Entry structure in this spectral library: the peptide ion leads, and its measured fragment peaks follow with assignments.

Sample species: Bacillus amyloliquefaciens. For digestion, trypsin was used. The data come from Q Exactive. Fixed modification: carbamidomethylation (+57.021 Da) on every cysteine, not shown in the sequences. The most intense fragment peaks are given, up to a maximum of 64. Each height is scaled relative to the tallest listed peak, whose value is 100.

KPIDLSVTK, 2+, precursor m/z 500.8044
101.107,7 a1
110.071,40
118.522,6
120.081,43
129.102,100 y1-H2O
130.086,34 y1-NH3
136.076,8
143.081,7
143.117,11
143.457,5
147.113,49 y1
159.091,12
165.927,7
170.060,20
173.092,75
175.119,10
183.149,53
185.129,13
187.143,6
197.128,7
201.123,7
209.140,7
211.144,74
212.105,6
228.134,74
237.134,12
248.160,23 y2
251.151,6
272.169,35
282.181,24
289.133,8
324.226,10
326.171,25 int(PID)
335.150,7
380.162,11
387.223,34
393.404,6
414.695,8
434.262,9 y4
436.706,8
436.760,10 y8++
437.204,13
469.734,26
474.234,6
478.738,12
491.751,10
494.256,9
522.554,6
547.343,10 y5
619.240,9
624.295,11
654.387,8 b6
662.370,30 y6
708.422,7
716.368,11
775.450,13 y7
854.491,8 b8
872.510,63 y8
Certainty: secure, 99%

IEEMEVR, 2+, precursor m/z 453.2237
102.055,8 imm. E
104.053,5 imm. M
109.374,4
157.133,4
165.877,5
175.118,21 y1
215.139,58 a2
243.134,28 b2
257.161,4 y2-NH3
269.113,6
274.188,36 y2
302.855,4
372.123,8
403.228,7 y3
409.694,4
489.335,5
512.008,4
534.271,36 y4
621.946,4
645.301,5 y5-H2O
646.299,6
663.314,100 y5
774.341,8 y6-H2O
792.356,82 y6
Certainty: secure, 99%